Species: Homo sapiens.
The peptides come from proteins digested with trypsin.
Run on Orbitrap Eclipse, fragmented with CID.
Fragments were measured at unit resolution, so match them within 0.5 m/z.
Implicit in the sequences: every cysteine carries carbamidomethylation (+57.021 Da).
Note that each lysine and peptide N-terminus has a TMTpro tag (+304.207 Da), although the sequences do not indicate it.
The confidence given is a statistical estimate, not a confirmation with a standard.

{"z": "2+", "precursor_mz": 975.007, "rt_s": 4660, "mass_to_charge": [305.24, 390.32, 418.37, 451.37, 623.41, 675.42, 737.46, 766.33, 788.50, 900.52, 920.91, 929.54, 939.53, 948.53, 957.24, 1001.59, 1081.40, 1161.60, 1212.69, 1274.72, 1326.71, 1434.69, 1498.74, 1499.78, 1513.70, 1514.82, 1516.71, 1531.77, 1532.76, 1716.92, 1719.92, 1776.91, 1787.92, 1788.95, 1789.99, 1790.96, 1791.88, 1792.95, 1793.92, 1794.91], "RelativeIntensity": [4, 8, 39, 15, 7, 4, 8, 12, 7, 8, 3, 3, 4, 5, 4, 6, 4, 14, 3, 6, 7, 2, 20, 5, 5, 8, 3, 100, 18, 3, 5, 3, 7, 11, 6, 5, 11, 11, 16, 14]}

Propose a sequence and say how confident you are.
{"LPCICTYNGDK": "99%"}

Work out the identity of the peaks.
390.32 a1, 418.37 b1, 451.37 y1, 623.41 y3, 675.42 b3, 737.46 y4, 766.33 y10²⁺, 788.50 b4, 900.52 y5, 948.53 b5, 1001.59 y6, 1161.60 y7, 1212.69 b7, 1274.72 y8, 1326.71 b8, 1434.69 y9, 1498.74 b10, 1499.78 b10 13C, 1513.70 y10-H2O, 1514.82 y10-NH3, 1531.77 y10, 1532.76 y10 13C

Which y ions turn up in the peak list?
y1, y3, y4, y5, y6, y7, y8, y9 and y10.